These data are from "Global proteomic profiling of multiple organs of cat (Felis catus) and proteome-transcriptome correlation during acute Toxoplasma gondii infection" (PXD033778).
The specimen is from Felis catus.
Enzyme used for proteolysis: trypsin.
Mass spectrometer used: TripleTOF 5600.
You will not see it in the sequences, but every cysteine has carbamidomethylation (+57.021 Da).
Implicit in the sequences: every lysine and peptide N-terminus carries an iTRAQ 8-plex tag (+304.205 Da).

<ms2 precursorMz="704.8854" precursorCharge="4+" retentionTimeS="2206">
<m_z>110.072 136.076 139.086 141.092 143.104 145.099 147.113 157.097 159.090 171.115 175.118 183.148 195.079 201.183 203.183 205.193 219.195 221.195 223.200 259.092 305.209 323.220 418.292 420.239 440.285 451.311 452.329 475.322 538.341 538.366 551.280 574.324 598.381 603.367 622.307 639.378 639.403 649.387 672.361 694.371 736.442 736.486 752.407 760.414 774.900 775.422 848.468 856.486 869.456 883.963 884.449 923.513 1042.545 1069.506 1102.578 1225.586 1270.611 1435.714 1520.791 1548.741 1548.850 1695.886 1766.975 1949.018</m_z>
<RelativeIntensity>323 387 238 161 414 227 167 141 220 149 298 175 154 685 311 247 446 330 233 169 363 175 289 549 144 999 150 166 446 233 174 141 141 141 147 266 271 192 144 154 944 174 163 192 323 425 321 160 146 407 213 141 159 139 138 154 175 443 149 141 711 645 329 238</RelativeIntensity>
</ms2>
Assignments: 451.311 -> y1; 538.341 -> y2; 639.403 -> y3; 736.442 -> y4; 420.239 -> b1; 551.280 -> b2; 622.307 -> b3; 1069.506 -> b7; 1225.586 -> b8; 1435.714 -> b10; 774.900 -> b11 2+; 1695.886 -> b12; 883.963 -> b13 2+; 923.513 -> y14-NH3 2+; 1949.018 -> b15-H2O; 305.209 -> cleaved tag
Best hit: DMAAFNDRPIIFALSNPTSK [confident, 99%]
Modifications: only the fixed ones | Monoisotopic mass: 2815.5152 Da | Mass error: -1.0 ppm | Intensity explained: 36% | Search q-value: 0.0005 | Protein match: Malic enzyme (ME1, A0ABI7X4M8) | Residues: 405-424 | Species: Felis catus | Order not fixed by the main ion series: A4-D7, P9-I10, L14-N16